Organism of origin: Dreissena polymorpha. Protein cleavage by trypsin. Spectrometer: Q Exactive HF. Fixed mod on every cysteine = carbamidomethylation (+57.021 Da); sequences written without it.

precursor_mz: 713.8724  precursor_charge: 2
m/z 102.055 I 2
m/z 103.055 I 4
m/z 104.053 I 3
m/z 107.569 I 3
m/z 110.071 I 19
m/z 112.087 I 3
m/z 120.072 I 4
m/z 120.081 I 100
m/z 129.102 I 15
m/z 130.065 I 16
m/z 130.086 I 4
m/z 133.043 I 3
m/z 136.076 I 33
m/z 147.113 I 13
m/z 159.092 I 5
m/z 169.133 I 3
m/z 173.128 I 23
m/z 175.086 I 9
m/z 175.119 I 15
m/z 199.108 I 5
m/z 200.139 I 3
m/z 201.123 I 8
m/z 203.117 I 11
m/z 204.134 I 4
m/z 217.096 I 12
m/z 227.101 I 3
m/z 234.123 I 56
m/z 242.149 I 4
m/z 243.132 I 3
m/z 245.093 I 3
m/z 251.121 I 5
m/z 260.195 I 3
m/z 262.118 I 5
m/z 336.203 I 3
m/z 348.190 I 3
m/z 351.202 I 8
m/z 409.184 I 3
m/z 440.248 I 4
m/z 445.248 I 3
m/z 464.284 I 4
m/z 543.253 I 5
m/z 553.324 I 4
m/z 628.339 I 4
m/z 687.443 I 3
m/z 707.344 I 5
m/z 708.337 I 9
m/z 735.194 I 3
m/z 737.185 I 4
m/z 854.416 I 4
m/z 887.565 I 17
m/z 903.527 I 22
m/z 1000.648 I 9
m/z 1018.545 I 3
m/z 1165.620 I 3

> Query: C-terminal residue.
The residue is lysine (K).

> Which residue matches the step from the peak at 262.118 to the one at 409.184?
The residue matching the gap of 147.066 is phenylalanine (F), residue mass 147.068.

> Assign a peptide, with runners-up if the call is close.
NFFDPTLQLFGK - 99%

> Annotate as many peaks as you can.
120.081 immonium F, 129.102 y1-H2O, 130.086 y1-NH3, 147.113 y1, 199.108 internal PT, 204.134 y2, 234.123 a2, 242.149 internal LQ, 245.093 b2-NH3, 262.118 b2, 351.202 y3, 409.184 b3, 440.248 internal PTLQ, 464.284 y4, 903.527 y8, 1018.545 y9, 1165.620 y10

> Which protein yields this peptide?
Superoxide dismutase copper/zinc binding domain-containing protein (DPMN_165304, A0A9D4EWW4), residues 383 to 394.